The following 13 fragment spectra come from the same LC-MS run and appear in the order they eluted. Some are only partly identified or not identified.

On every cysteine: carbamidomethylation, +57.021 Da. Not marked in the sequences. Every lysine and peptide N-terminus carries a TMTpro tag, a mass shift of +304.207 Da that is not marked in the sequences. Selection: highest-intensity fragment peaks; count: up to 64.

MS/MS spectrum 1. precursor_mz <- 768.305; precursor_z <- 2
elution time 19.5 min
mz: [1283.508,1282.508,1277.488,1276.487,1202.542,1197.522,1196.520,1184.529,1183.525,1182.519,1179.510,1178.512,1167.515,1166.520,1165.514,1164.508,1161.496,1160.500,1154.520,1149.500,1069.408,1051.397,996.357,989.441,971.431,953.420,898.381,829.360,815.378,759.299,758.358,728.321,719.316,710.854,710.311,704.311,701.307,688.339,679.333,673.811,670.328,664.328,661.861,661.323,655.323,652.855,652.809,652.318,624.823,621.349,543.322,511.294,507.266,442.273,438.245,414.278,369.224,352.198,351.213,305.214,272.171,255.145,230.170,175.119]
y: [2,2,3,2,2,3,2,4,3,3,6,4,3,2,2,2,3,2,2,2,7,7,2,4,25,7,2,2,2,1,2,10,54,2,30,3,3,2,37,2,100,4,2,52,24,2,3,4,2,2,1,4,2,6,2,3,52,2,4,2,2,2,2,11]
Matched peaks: 175.12 [y1], 272.17 [y2], 369.22 [y3], 442.27 [b1], 255.15 [y2-NH3], 351.21 [y3-H2O], 352.20 [y3-NH3], 438.25 [y4-H3PO4], 829.36 [y8-H3PO4], 996.36 [y9-H3PO4], 511.29 [b2-H3PO4], 758.36 [b4-H3PO4], 815.38 [b5-H3PO4], 1069.41 [b7-H3PO4], 414.28 [a1], 719.32 [precursor-H3PO4++], 759.30 [precursor-H2O++], 305.21 [cleaved tag]
Potential peptides:
  HS[Phospho]CSGSS[Phospho]PPR - highly likely, 95%
Chemical formula: C49[13C]7H93N17[15N]2O25P2S | From protein: Serine/arginine repetitive matrix protein 2 (SRRM2, Q9UQ35) | Species: Homo sapiens

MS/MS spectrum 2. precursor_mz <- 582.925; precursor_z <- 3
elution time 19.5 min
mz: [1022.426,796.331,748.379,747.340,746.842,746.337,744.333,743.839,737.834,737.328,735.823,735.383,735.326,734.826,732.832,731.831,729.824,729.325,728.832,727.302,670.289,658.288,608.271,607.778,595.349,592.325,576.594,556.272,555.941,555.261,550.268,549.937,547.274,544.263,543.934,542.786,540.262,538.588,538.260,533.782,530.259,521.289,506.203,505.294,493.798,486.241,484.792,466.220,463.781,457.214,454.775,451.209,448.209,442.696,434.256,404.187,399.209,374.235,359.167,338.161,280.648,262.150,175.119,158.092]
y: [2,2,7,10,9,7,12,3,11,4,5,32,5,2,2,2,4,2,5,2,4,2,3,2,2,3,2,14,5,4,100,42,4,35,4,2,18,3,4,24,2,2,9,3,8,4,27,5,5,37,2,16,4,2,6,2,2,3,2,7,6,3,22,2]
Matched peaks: 175.12 [y1], 404.19 [y3], 280.65 [y4++], 338.16 [y5++], 451.21 [y7++], 434.26 [b1], 505.29 [b2], 592.33 [b3], 158.09 [y1-NH3], 658.29 [y5-NH3], 442.70 [y7-NH3++], 608.27 [y11-H3PO4++], 748.38 [b5-H3PO4], 737.83 [b11-H3PO4++], 550.27 [precursor-H3PO4+++], 727.30 [internal PEDRND]
Potential peptides:
  EASSS[Phospho]PEDRNDR - more likely than not, 75%
  EASS[Phospho]SPEDRNDR - less likely, 25%
From protein: E3 ubiquitin-protein ligase RNF220 (RNF220, Q5VTB9) | Species: Homo sapiens

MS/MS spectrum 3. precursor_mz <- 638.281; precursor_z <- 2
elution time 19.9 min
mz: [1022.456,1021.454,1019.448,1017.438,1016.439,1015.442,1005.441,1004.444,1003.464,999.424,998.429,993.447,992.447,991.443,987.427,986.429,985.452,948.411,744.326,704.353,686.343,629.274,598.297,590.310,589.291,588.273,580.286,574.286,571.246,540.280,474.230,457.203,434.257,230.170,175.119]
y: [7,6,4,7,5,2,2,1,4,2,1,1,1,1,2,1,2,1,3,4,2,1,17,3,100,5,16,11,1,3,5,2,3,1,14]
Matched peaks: 175.12 [y1], 474.23 [y4], 588.27 [y5], 434.26 [b1], 457.20 [y4-NH3], 571.25 [y5-NH3], 744.33 [y7-H3PO4], 590.31 [b3-H3PO4], 704.35 [b4-H3PO4], 1003.46 [b7-H3PO4], 589.29 [precursor-H3PO4++], 629.27 [precursor-H2O++]
Potential peptides:
  ESS[Phospho]NPSDR - about even, 55%
  ES[Phospho]SNPSDR - about even, 40%
From protein: RNA-binding motif protein, X-linked 2 (RBMX2, Q9Y388) | Species: Homo sapiens

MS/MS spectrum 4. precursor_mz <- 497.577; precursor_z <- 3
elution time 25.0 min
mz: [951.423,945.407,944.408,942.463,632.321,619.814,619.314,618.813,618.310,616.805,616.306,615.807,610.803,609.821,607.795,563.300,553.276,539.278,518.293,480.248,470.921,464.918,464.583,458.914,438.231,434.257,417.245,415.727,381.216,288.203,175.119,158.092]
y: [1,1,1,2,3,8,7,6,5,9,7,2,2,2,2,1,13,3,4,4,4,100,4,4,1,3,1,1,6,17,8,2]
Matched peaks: 175.12 [y1], 288.20 [y2], 417.25 [y3], 518.29 [y4], 381.22 [y6++], 434.26 [b1], 563.30 [b2], 158.09 [y1-NH3], 415.73 [y7-H3PO4++], 480.25 [y8-H3PO4++], 632.32 [b3-H3PO4], 438.23 [b5-H3PO4++], 553.28 [b7-H3PO4++], 609.82 [b8-H3PO4++], 464.92 [precursor-H3PO4+++]
Potential peptides:
  EES[Phospho]SRTEIR - highly likely, 95%
Chemical formula: C51[13C]7H101N16[15N]2O25P | From protein: Zinc finger CCCH domain-containing protein 13 (ZC3H13, Q5T200) | Species: Homo sapiens

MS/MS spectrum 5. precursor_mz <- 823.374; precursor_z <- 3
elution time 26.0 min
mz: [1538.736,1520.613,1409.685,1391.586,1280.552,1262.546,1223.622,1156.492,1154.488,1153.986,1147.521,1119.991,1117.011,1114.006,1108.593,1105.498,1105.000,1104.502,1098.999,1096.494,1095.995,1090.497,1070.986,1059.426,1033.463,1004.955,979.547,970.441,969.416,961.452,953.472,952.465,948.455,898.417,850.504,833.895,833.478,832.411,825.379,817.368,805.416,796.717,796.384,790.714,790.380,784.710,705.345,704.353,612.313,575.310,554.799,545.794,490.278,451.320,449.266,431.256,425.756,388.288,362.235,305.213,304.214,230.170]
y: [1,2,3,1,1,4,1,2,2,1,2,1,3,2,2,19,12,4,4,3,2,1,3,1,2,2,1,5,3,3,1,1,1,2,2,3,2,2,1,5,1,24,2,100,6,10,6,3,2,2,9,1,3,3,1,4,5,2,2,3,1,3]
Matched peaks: 451.32 [y1], 304.21 [y2++], 850.50 [y5], 425.76 [y5++], 979.55 [y6], 490.28 [y6++], 1108.59 [y7], 554.80 [y7++], 1223.62 [y8], 612.31 [y8++], 1409.69 [y10], 705.35 [y10++], 1538.74 [y11], 833.90 [y12++], 898.42 [y13++], 362.24 [b1], 449.27 [b2], 1059.43 [b7], 833.48 [y5-NH3], 545.79 [y7-H2O++], 825.38 [y12-NH3++], 1004.96 [y16-H3PO4++], 431.26 [b2-H2O], 575.31 [b4-H3PO4], 704.35 [b5-H3PO4], 832.41 [b6-H3PO4], 961.45 [b7-H3PO4], 1147.52 [b9-H3PO4], 1262.55 [b10-H3PO4], 1391.59 [b11-H3PO4], 790.71 [precursor-H3PO4+++], 817.37 [precursor-H2O+++], 305.21 [cleaved tag]
Potential peptides:
  GSGS[Phospho]EQEGEDEEGGERK - about even, 60%
  GS[Phospho]GSEQEGEDEEGGERK - about even, 40%
From protein: RNA polymerase-associated protein CTR9 homolog (CTR9, Q6PD62) | Species: Homo sapiens

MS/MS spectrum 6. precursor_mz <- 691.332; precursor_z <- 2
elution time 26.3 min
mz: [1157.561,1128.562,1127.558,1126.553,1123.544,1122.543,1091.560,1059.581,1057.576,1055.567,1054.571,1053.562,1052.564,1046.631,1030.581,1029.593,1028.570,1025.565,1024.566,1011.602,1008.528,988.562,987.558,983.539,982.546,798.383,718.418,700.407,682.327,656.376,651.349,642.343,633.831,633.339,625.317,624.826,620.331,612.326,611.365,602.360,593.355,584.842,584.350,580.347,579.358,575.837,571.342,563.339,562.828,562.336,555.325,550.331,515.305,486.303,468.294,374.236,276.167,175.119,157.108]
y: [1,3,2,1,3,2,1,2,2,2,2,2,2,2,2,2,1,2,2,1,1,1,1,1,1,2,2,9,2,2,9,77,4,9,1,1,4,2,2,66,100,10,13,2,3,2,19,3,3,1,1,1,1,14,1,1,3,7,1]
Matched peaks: 175.12 [y1], 276.17 [y2], 486.30 [y4], 157.11 [y1-H2O], 468.29 [y4-H2O], 555.33 [y5-H3PO4], 656.38 [y6-H3PO4], 798.38 [b4-H3PO4], 1008.53 [b6-H3PO4], 642.34 [precursor-H3PO4++], 682.33 [precursor-H2O++]
Potential peptides:
  S[Phospho]RTS[Phospho]PITR - almost certain, 98%
Chemical formula: C45[13C]7H95N15[15N]2O22P2 | From protein: Serine/arginine repetitive matrix protein 2 (SRRM2, Q9UQ35) | Species: Homo sapiens

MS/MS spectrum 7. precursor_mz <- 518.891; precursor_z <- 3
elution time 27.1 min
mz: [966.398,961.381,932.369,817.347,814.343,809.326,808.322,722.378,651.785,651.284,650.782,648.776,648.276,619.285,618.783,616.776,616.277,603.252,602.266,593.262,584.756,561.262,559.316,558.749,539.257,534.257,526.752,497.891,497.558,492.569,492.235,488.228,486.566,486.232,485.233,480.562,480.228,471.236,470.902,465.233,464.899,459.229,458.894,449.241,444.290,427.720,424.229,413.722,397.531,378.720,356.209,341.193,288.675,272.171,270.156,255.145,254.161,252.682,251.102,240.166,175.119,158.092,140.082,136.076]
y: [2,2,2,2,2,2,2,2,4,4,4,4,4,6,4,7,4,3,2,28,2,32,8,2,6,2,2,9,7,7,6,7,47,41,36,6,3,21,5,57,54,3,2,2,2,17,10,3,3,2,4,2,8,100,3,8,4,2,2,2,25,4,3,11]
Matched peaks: 175.12 [y1], 272.17 [y2], 288.68 [b2++], 427.72 [b4++], 485.23 [b5++], 558.75 [b6++], 158.09 [y1-NH3], 254.16 [y2-H2O], 255.15 [y2-NH3], 341.19 [y3-H3PO4], 488.23 [y4-H3PO4], 603.25 [y5-H3PO4], 559.32 [b2-NH3], 722.38 [b3-NH3], 593.26 [b7-H3PO4++], 486.23 [precursor-H3PO4+++], 497.56 [precursor-CH4SO+++], 136.08 [immonium Y], 486.57 [precursor-H3PO4+++ iso1], 497.89 [precursor-CH4SO+++ iso1]
Potential peptides:
  RDYDDM[Oxidation]S[Phospho]PR - almost certain, 99%
Chemical formula: C54[13C]7H97N16[15N]2O25PS | From protein: Heterogeneous nuclear ribonucleoprotein K (HNRNPK, P61978) | Species: Homo sapiens

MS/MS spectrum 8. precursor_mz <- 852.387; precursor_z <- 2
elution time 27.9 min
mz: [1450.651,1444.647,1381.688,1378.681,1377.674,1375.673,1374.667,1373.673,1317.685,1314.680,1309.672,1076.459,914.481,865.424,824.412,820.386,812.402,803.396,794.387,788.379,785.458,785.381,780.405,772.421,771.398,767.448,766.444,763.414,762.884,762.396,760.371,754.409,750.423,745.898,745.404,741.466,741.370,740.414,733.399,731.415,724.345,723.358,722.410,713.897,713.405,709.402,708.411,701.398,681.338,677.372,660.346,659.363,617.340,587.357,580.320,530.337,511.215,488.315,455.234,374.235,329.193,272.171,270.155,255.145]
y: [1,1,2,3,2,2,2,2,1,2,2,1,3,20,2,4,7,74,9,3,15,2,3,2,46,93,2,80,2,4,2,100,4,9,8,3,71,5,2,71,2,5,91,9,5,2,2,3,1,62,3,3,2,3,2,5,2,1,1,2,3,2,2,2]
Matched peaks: 272.17 [y2], 329.19 [y3], 741.37 [y7], 1076.46 [y10], 255.15 [y2-NH3], 580.32 [y6-CH4SO], 677.37 [y7-CH4SO], 724.35 [y7-NH3], 824.41 [y8-H3PO4], 530.34 [b2-H3PO4], 587.36 [b3-H3PO4], 865.42 [b5-H3PO4], 803.40 [precursor-H3PO4++], 820.39 [precursor-CH4SO++]
Potential peptides:
  S[Phospho]RGPT[Phospho]PPAM[Oxidation]GPR - almost certain, 99%
Chemical formula: C59[13C]7H113N19[15N]2O25P2S | From protein: MAP7 domain-containing protein 1 (MAP7D1, Q3KQU3) | Species: Homo sapiens

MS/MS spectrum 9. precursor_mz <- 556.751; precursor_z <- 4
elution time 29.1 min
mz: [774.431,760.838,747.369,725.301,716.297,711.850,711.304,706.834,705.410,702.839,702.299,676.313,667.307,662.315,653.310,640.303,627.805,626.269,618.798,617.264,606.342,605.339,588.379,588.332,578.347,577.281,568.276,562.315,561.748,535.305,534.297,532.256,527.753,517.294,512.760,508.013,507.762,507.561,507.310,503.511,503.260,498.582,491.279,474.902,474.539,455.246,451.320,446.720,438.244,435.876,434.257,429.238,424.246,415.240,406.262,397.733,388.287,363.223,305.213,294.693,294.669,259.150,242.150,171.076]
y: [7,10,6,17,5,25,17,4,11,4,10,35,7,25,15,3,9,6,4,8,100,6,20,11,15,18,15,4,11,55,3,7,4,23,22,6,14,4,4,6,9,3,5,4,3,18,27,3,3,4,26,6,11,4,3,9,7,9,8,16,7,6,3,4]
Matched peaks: 451.32 [y1], 588.38 [y2], 294.69 [y2++], 363.22 [y3++], 446.72 [y4++], 561.75 [y6++], 626.27 [y7++], 434.26 [b1], 535.31 [b2], 606.34 [b3], 705.41 [b4], 397.73 [y4-H3PO4++], 455.25 [y5-H3PO4++], 512.76 [y6-H3PO4++], 577.28 [y7-H3PO4++], 617.26 [y7-H2O++], 627.81 [y8-H3PO4++], 711.30 [y9-H3PO4++], 760.84 [y10-H3PO4++], 517.29 [b2-H2O], 588.33 [b3-H2O], 774.43 [b5-H3PO4], 406.26 [a1], 507.31 [a2], 578.35 [a3], 532.26 [precursor-H3PO4++++], 305.21 [cleaved tag]
Potential peptides:
  ETAVS[Phospho]TEDDS[Phospho]HHK - highly likely, 95%
Chemical formula: C74[13C]14H142N20[15N]4O38P2 | From protein: SPARC-like protein 1 (SPARCL1, Q14515) | Species: Homo sapiens

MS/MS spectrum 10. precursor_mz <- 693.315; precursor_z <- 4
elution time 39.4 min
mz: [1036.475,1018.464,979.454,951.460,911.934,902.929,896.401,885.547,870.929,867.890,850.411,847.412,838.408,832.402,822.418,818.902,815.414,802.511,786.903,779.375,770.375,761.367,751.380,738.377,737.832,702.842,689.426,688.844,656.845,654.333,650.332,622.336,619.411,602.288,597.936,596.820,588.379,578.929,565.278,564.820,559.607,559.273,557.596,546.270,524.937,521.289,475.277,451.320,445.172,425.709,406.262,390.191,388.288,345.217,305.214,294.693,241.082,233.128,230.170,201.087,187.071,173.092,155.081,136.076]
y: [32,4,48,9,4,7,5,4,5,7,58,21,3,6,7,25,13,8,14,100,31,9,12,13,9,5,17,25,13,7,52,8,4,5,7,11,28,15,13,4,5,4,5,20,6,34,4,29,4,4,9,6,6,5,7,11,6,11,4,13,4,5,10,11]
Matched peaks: 451.32 [y1], 588.38 [y2], 294.69 [y2++], 689.43 [y3], 345.22 [y3++], 802.51 [y4], 475.28 [y5++], 596.82 [y7++], 654.33 [y8++], 737.83 [y9++], 867.89 [y11++], 578.93 [y11+++], 896.40 [y12++], 597.94 [y12+++], 406.26 [b1], 521.29 [b2], 650.33 [b3], 779.38 [b4], 850.41 [b5], 979.45 [b6], 1036.48 [b7], 885.55 [y5-CH4SO], 564.82 [y7-CH4SO++], 688.84 [y9-H3PO4++], 770.38 [y10-H3PO4++], 818.90 [y11-H3PO4++], 847.41 [y12-H3PO4++], 911.93 [y13-H3PO4++], 761.37 [b4-H2O], 832.40 [b5-H2O], 1018.46 [b7-H2O], 622.34 [a3], 751.38 [a4], 822.42 [a5], 951.46 [a6], 155.08 [internal GP], 173.09 [internal EA-CO], 187.07 [internal EG], 201.09 [internal EA], 136.08 [immonium Y], 305.21 [cleaved tag]
Potential peptides:
  TDEEAEGPYS[Phospho]DNEM[Oxidation]LTHK - almost certain, 99%
Chemical formula: C101[13C]14H179N24[15N]4O46PS | From protein: Receptor expression-enhancing protein 3 (REEP3, Q6NUK4) | Species: Homo sapiens

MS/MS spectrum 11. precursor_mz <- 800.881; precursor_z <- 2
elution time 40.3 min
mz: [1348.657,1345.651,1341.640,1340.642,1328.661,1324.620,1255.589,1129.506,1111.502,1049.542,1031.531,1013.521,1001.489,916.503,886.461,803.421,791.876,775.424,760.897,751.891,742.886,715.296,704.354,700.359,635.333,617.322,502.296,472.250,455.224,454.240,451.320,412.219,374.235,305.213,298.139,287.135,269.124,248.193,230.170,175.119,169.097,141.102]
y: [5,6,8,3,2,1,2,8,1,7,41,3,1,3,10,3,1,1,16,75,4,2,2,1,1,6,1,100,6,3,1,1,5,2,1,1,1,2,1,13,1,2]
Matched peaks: 175.12 [y1], 472.25 [y4], 700.36 [y6], 886.46 [y8], 1001.49 [y9], 715.30 [b3], 1129.51 [b7], 287.14 [y2-NH3], 454.24 [y4-H2O], 455.22 [y4-NH3], 502.30 [b2-H3PO4], 617.32 [b3-H3PO4], 704.35 [b4-H3PO4], 803.42 [b5-H3PO4], 916.50 [b6-H3PO4], 1031.53 [b7-H3PO4], 1111.50 [b7-H2O], 1328.66 [b10-H3PO4], 751.89 [precursor-H3PO4++], 791.88 [precursor-H2O++], 141.10 [internal PA-CO], 169.10 [internal PA], 298.14 [internal PAE], 305.21 [cleaved tag]
Potential peptides:
  S[Phospho]QDSVLDPAER - almost certain, 99%
Chemical formula: C57[13C]7H107N16[15N]2O27P | From protein: Microtubule-actin cross-linking factor 1, isoforms 1/2/3/4/5 (MACF1, Q9UPN3) | Species: Homo sapiens

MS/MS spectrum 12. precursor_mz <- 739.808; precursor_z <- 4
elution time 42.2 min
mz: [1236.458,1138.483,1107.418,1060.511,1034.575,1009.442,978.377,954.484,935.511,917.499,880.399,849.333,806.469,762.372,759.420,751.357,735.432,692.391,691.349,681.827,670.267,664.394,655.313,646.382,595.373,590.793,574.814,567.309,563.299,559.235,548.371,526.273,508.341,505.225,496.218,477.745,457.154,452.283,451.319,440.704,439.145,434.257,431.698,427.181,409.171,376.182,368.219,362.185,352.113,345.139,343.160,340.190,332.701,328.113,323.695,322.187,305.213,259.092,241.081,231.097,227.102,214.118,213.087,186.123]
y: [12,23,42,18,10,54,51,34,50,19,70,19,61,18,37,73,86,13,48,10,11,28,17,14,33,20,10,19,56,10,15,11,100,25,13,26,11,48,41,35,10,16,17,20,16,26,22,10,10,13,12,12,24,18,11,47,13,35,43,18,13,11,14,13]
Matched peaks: 451.32 [y1], 508.34 [y2], 595.37 [y3], 762.37 [y4], 452.28 [b1], 567.31 [b2], 849.33 [b4], 978.38 [b5], 1107.42 [b6], 1236.46 [b7], 664.39 [y4-H3PO4], 332.70 [y4-H3PO4++], 735.43 [y5-H3PO4], 368.22 [y5-H3PO4++], 806.47 [y6-H3PO4], 935.51 [y7-H3PO4], 1034.58 [y8-H3PO4], 574.81 [y9-H3PO4++], 751.36 [b4-H3PO4], 880.40 [b5-H3PO4], 1009.44 [b6-H3PO4], 1138.48 [b7-H3PO4], 186.12 [internal NV-CO], 213.09 [internal TE-H2O], 214.12 [internal NV], 231.10 [internal TE], 241.08 [internal EE-H2O], 259.09 [internal EE], 343.16 [internal ENV], 345.14 [internal TEN], 305.21 [cleaved tag]
Potential peptides:
  FDS[Phospho]DEEEEDTENVEAAS[Phospho]SGK - almost certain, 98%
Chemical formula: C103[13C]14H182N24[15N]4O56P2 | From protein: Arginine/serine-rich protein PNISR (PNISR, Q8TF01) | Species: Homo sapiens

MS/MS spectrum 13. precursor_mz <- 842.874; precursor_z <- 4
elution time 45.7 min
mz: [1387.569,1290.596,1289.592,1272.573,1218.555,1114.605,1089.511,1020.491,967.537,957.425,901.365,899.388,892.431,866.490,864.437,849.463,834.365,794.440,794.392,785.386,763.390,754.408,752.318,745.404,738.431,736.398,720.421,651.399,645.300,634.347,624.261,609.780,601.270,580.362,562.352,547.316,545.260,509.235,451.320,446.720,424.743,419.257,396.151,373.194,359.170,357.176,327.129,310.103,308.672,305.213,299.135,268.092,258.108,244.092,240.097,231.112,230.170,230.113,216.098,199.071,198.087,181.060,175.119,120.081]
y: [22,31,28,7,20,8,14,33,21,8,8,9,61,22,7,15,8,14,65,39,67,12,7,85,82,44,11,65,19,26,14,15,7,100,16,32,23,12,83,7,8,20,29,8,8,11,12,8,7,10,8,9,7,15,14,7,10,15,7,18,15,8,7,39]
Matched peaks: 451.32 [y1], 580.36 [y2], 651.40 [y3], 738.43 [y4], 866.49 [y5], 967.54 [y6], 1114.61 [y7], 864.44 [y12++], 419.26 [b1], 547.32 [b2], 634.35 [b3], 763.39 [b4], 892.43 [b5], 1020.49 [b6], 1387.57 [b9], 562.35 [y2-H2O], 720.42 [y4-H2O], 849.46 [y5-NH3], 424.74 [y5-H2O++], 1089.51 [b7-H3PO4], 1218.56 [b8-H3PO4], 1289.59 [b9-H3PO4], 198.09 [internal QS-H2O], 216.10 [internal QS], 230.11 [internal TQ], 240.10 [internal EQ-H2O], 244.09 [internal DQ], 258.11 [internal EQ], 357.18 [internal QLD], 120.08 [immonium F], 305.21 [cleaved tag], 1290.60 [b9-H3PO4 iso1]
Potential peptides:
  NQSEEQS[Phospho]EASS[Phospho]EQLDQFTQSAEK - more likely than not, 75%
  NQSEEQS[Phospho]EAS[Phospho]SEQLDQFTQSAEK - less likely, 25%
From protein: Soluble lamin-associated protein of 75 kDa (FAM169A, Q9Y6X4) | Species: Homo sapiens

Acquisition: The material is from Homo sapiens. SDS lysis, reduction/alkylation, methanol/chloroform precipitation, Lys-C/trypsin digestion, Fe-NTA phosphopeptide enrichment, TMTpro 18plex labelling, high-pH reversed-phase fractionation into 24 fractions, LC-MS/MS on Orbitrap Ascend. Recorded for this sample: run type: fraction series; extract: Fe-NTA phosphopeptide enrichment; fraction: 17. enzyme=trypsin. The measurements used Orbitrap Ascend as the mass spectrometer and HCD for fragmentation.